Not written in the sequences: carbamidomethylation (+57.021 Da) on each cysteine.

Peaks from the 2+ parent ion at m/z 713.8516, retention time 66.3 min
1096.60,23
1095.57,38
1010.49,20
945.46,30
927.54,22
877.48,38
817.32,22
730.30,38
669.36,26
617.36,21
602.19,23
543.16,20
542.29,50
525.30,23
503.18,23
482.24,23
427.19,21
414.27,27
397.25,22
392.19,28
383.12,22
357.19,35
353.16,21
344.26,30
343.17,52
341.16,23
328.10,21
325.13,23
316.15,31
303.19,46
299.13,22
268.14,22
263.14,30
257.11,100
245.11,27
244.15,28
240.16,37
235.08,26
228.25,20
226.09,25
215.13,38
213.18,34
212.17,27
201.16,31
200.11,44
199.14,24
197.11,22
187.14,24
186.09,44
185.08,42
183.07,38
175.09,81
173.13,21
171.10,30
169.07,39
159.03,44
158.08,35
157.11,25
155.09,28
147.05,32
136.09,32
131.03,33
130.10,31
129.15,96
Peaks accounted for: 129.15: y1-H2O, 542.29: y5, 303.19: y2, 159.03: b2, 877.48: y8, 730.30: y7, 131.03: a2, 147.05: y1, 525.30: y5-NH3, 427.19: y4-H2O, 543.16: y5 isotope
Candidate: SAFDEFSTPAARK (0.90)
Calculated monoisotopic mass: 1425.6888 Da; Precursor mass error: -0.1 ppm; Bonds covered: 6 of 12; Protein's organism: Escherichia coli; Measured neutral mass: 1425.689 Da; Residues the ladder does not order: S1-A2, F3-E5, S7-T8, P9-A11

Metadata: The sample was sourced from Escherichia coli. Experimental condition: material: cells. Peptides were generated by digestion with trypsin. These spectra were measured on Orbitrap Fusion Lumos. Fragment m/z values are accurate only to about 0.5.